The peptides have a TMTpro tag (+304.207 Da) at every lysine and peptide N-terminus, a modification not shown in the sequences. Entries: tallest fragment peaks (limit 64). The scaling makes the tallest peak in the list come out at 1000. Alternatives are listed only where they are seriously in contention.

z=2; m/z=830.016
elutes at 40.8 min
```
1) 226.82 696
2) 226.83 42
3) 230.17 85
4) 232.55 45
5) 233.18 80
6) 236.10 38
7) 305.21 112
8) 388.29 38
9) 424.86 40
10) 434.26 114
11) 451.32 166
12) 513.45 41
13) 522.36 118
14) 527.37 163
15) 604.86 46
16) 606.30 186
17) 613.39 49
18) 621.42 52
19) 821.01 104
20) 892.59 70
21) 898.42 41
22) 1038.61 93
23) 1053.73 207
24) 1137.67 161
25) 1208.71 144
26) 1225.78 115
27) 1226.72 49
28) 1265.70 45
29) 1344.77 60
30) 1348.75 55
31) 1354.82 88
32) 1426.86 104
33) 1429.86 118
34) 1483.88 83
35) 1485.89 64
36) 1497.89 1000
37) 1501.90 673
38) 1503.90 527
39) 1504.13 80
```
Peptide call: EGDKVAK (70%)
Observed mass: 1658.017 Da
Identified fragments:
1053.73,y4
606.30,b3
451.32,y1
527.37,y4^2
1137.67,b5
1208.71,b6
522.36,y2
1225.78,y6
434.26,b1
305.21,whole tag
821.01,precursor-H2O^2
1038.61,b4
621.42,y3
613.39,y6^2
604.86,b6^2

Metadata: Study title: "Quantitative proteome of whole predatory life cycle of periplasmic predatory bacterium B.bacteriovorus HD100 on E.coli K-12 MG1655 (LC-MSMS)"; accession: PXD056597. Sample source (organism): Bdellovibrio bacteriovorus HD100. Conditions of this sample: strain: HD100 and K-12 MG1655; material: cell pellet; genotype: wild type; medium: Ca/HEPES buffer. The proteins had been digested by trypsin. Note that the instrument was Orbitrap Fusion Lumos.